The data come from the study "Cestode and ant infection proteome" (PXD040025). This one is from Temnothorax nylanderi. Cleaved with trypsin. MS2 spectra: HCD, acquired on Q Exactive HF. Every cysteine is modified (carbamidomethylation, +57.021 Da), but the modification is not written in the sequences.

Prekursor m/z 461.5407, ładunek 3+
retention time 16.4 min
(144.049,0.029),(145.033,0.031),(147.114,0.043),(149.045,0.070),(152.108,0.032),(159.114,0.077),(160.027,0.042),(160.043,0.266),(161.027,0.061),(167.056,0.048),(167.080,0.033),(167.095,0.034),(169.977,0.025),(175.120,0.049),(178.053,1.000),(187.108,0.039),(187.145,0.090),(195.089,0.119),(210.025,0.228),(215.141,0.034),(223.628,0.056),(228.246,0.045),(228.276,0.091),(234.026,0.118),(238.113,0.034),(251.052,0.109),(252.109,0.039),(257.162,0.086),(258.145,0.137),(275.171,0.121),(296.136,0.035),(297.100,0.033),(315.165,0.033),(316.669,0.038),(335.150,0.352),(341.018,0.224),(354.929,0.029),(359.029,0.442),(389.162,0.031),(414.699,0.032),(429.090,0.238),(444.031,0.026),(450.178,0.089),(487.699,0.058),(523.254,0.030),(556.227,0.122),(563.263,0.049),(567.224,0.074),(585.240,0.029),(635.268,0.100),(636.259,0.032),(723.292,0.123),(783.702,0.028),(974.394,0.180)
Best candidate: LTGHGGHCLDCR (99%)
PTMs: only the fixed ones | Chemical formula: C54H87N21O18S2 | Calculated monoisotopic mass: 1381.5979 Da | Precursor error: +1.7 ppm | Matched intensity: 24% | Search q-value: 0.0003 | Measured neutral mass: 1381.600 Da | Stretches of unproven order: G5-H7
Peaks accounted for:
- 175.12: y1
- 187.15: a2
- 215.14: b2
- 252.11: int GHG
- 296.14: int TGH
- 335.15: y2
- 450.18: y3
- 487.70: y8++
- 556.23: y9++
- 563.26: y4
- 635.27: y11++
- 723.29: y5
- 974.39: y8